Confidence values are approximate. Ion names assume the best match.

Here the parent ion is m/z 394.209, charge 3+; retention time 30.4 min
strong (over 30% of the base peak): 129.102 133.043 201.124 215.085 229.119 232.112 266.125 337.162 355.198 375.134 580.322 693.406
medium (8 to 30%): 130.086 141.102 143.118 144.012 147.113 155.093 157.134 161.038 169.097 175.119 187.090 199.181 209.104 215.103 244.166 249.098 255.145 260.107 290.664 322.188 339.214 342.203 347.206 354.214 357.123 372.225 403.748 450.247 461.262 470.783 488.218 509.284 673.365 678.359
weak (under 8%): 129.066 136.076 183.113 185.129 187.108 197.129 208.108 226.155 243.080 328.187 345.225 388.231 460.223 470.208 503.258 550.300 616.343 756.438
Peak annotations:
| m/z | ion |
|---|---|
| 147.11 | y1+ +K |
| 244.17 | y2+ +P |
| 372.23 | y3+ +Q |
| 509.28 | y4+ +H |
| 255.15 | y4++ |
| 580.32 | y5+ +A |
| 290.66 | y5++ |
| 693.41 | y6+ +L |
| 347.21 | y6++ |
| 403.75 | y7++ +L |
| 461.26 | y8++ +D |
| 260.11 | b2+ +C[Carbamidomethyl]V |
| 375.13 | b3+ +D |
| 488.22 | b4+ +L |
| 129.10 | y1-H2O+ |
| 130.09 | y1-NH3+ |
| 226.16 | y2-H2O+ |
| 354.21 | y3-H2O+ |
| 355.20 | y3-NH3+ |
| 357.12 | b3-H2O+ |
| 470.21 | b4-H2O+ |
| 460.22 | b8-H2O++ |
| 133.04 | a1+ |
| 232.11 | a2+ |
| 157.13 | internal LA-CO |
| 185.13 | internal LA |
| 187.11 | internal VD-CO |
| 201.12 | internal DL-CO |
| 209.10 | internal AH |
| 215.10 | internal VD |
| 229.12 | internal DL |
| 266.13 | internal HQ |
| 322.19 | internal LAH |
| 328.19 | internal VDL |
| 337.16 | internal AHQ |
| 342.20 | internal DLL |
| 450.25 | internal LAHQ |
Candidate: C[Carbamidomethyl]VDLLAHQPK
Est. probability: 99%
Close rivals: none in contention
PTMs: carbamidomethylation on C1
Elemental formula: C51H85N15O15S
Explained intensity: 75%
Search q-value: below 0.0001
Order taken from the database: C1-V2

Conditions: The study's record names Sulfurospirillum multivorans and Sulfurospirillum cavolei NBRC 109482. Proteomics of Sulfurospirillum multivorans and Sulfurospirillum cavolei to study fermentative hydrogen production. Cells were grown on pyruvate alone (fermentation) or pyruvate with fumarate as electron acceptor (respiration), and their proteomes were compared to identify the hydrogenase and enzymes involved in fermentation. Conditions of this sample: material: cells; extract: crude extract, short SDS gel cleanup. Digestion of the proteins employed trypsin. Acquisition details: instrument Orbitrap Fusion, fragmentation HCD.